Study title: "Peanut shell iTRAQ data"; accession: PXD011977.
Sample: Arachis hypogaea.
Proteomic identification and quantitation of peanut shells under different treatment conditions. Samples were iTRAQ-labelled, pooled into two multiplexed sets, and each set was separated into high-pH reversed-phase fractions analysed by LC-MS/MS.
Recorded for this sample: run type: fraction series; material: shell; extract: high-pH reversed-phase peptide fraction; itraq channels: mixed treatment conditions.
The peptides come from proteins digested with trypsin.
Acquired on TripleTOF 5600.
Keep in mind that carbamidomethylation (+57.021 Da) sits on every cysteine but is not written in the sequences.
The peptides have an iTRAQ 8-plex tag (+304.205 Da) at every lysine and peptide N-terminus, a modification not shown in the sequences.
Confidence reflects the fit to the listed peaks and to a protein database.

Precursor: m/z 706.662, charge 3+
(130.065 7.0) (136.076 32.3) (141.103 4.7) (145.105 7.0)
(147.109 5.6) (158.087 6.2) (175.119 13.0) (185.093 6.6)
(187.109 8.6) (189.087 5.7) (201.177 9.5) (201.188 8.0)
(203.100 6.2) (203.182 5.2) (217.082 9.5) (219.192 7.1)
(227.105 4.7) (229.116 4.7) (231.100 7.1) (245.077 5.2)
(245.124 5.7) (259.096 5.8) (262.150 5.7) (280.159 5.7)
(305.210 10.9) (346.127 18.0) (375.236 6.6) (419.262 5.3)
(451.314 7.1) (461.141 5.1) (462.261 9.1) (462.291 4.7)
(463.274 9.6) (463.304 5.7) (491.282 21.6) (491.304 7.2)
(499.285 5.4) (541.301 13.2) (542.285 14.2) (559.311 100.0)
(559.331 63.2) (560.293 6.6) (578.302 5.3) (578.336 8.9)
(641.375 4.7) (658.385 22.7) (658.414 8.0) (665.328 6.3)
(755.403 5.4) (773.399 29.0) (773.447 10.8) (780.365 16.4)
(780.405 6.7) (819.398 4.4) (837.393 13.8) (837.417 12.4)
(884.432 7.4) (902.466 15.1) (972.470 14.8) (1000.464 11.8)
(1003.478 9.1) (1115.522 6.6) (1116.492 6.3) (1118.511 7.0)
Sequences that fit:
  WSSN(+0.98)GYDTEDVPSLSR, fairly confident
Modifications: deamidation on N4 | Elemental formula: C84[13C]7H136N23[15N]O34 | Matched intensity: 56% | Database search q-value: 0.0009 | Stretches of unproven order: S2-N4, D7-T8
Peak identities: y_1 (175.12) | y_2 (262.15) | y_3 (375.24) | y_4 (462.26) | y_5 (559.31) | y_5^2 (280.16) | y_6 (658.39) | y_7 (773.40) | y_8 (902.47) | y_10 (1118.51) | b_1 (491.28) | b_4 (780.37) | b_5 (837.39) | b_6 (1000.46) | y_2-NH3 (245.12) | y_5-H2O (541.30) | y_5-NH3 (542.29) | y_7-H2O (755.40) | y_8-H2O (884.43) | b_5-H2O (819.40) | a_1 (463.30) | a_6 (972.47) | int DT-CO (189.09) | int DT (217.08) | int ED (245.08) | imm. Y (136.08) | cleaved tag (305.21)